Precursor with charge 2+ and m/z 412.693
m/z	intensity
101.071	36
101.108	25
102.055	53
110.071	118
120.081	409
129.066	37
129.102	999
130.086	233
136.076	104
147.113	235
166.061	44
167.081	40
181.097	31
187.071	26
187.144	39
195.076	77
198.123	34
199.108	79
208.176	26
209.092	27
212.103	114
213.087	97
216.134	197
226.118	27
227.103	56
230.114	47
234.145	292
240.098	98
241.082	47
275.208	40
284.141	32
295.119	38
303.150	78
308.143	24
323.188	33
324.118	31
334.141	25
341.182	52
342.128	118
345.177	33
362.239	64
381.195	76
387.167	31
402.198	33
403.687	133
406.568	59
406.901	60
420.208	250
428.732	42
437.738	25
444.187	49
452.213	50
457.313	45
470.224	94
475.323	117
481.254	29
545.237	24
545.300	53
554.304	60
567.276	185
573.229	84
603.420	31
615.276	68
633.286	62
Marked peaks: {"y1": 147.113, "y2": 234.145, "y4": 420.208, "y5": 567.276, "y5(2+)": 284.141, "y1-H2O": 129.102, "y1-NH3": 130.086, "y2-H2O": 216.134, "y3-H2O": 345.177, "y4-H2O": 402.198, "b2-H2O": 240.098, "b2-NH3": 241.082, "b3-H2O": 387.167, "b4-H2O": 444.187, "b5-H2O": 573.229, "a1": 101.071, "a2": 230.114, "precursor-H2O(2+)": 403.687, "int(GE)": 187.071, "int(EFG)": 334.141, "imm(K)": 101.108, "imm(E)": 102.055, "imm(F)": 120.081}
Peptide call: QEFGESK [very strong, 98%]
Chemical formula: C35H53N9O14 | Monoisotopic mass: 823.3712 Da | Organism: Homo sapiens | Precursor neutral mass: 823.371 Da | Residues whose order the peaks leave open: Q1-E2, G4-E5

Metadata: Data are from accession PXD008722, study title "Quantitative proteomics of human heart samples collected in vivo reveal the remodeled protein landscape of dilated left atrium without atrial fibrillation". The biological source of the sample is Homo sapiens. Experimental condition: material: right atrium biopsy; clinical group: mitral valve regurgitation; fraction: 5. Proteins were cut into peptides with trypsin. Instrument = Q Exactive; fragmentation = HCD.